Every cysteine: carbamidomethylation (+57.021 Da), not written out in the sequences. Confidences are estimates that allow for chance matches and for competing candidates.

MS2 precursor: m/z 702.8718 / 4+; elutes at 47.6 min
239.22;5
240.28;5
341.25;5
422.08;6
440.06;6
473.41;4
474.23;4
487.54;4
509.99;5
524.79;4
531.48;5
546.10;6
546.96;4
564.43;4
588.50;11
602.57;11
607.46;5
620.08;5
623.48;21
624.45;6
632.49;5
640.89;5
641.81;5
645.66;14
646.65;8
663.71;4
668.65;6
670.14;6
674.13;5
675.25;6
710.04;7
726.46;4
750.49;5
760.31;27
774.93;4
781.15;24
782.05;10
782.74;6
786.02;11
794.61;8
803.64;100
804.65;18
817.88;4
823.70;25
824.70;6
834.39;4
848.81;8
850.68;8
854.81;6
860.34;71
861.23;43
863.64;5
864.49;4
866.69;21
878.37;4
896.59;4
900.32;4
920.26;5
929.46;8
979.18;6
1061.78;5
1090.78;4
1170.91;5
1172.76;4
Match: IVQKYGYTHLSTGDLLRAEVSSGSAR, 0.99
PTMs: none; Molecular formula: C122H198N36O40; Theoretical neutral mass: 2807.4566 Da; Mass error: +0.5 ppm; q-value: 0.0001; Measured neutral mass: 2807.458 Da; Order not shown by the fragments: I1-Q3, G6-Y7, T8-H9, T12-D14, L15-V20, S21-R26
Interpreted peaks: 803.64 = y16++ | 860.34 = y17++ | 760.31 = y15++ | 823.70 = y23+++ | 781.15 = y22+++ | 623.48 = y12++ | 645.66 = b11++ | 602.57 = b10++ | 794.61 = y16-H2O++ | 979.18 = y19++ | 632.49 = b5 | 341.25 = b3 | 564.43 = y6

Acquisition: Species: Sus scrofa domesticus. Conditions of this sample: strain: Pietrain; material: epididymal spermatozoa; health: mature fertile; fraction: gel band 14; extract: SDS extraction, SDS-PAGE in-gel tryptic digest. Cleaved with trypsin. Spectra from LTQ Orbitrap Velos, fragmentation method CID. Fragment masses are of low resolution, good to about 0.5 m/z.